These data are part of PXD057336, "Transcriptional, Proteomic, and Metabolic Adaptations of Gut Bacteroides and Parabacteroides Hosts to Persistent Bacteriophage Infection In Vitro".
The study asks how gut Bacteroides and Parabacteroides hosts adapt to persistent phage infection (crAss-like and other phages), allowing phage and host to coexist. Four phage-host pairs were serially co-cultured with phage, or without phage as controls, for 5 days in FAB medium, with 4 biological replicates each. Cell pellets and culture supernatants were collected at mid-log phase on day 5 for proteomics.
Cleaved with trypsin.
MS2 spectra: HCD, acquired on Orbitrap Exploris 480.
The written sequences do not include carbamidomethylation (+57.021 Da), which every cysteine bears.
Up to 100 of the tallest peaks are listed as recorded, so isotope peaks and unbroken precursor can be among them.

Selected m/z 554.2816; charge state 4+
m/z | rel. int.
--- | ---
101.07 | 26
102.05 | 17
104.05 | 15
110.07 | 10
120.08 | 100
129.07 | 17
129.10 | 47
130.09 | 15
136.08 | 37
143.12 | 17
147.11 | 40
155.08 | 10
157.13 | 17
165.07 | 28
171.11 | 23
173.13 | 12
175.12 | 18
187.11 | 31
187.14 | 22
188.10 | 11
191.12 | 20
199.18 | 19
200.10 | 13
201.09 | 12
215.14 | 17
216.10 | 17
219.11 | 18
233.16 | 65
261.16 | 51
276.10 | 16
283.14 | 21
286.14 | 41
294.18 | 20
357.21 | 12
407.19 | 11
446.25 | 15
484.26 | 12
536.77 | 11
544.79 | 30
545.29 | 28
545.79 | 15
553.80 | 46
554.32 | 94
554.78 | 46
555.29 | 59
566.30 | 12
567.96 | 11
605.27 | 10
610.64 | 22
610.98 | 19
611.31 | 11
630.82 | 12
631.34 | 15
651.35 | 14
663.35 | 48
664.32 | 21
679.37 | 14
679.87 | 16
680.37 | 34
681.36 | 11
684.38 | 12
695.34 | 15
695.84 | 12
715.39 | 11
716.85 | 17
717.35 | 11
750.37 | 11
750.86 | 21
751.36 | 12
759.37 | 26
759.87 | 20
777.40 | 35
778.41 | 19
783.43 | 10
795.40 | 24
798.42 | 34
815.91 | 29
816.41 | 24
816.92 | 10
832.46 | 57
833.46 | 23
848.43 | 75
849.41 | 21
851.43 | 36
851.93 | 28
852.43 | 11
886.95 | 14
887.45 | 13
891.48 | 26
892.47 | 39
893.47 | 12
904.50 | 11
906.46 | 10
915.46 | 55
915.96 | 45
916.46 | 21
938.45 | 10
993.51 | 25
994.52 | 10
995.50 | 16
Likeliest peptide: LGDVGAAIQEHAEKN(+0.98)GYSVVR
Estimated probability: 0.95
Lower-ranked matches: -
Formula: C95H152N28O33
Precursor error: -4.7 ppm
Share of listed intensity explained: 34%
Backbone bonds with an ion: 12 of 20
Species: Bacteroides intestinalis
Measured neutral mass: 2213.097 Da
Residues whose order the peaks leave open: L1-G2, H11-K14, G16-V20
Assignments: 175.12: y1; 680.37: y6; 795.40: y7; 630.82: y11²⁺; 695.34: y12²⁺; 759.37: y13²⁺; 815.91: y14²⁺; 851.43: y15²⁺; 567.96: y15³⁺; 886.95: y16²⁺; 915.46: y17²⁺; 610.64: y17³⁺; 171.11: b2; 286.14: b3; 663.35: y6-NH3; 750.37: y13-H2O²⁺; 750.86: y13-NH3²⁺; 566.30: b7-H2O; 143.12: a2; 200.10: GAA internal; 407.19: GYSV internal; 101.07: immonium Q; 102.05: immonium E; 110.07: immonium H; 136.08: immonium Y; 610.98: y17³⁺ isotope; 611.31: y17³⁺ 2nd isotope; 695.84: y12²⁺ isotope; 751.36: y13-NH3²⁺ isotope; 759.87: y13²⁺ isotope; 816.41: y14²⁺ isotope; 816.92: y14²⁺ 2nd isotope; 851.93: y15²⁺ isotope; 852.43: y15²⁺ 2nd isotope; 887.45: y16²⁺ isotope; 915.96: y17²⁺ isotope; 916.46: y17²⁺ 2nd isotope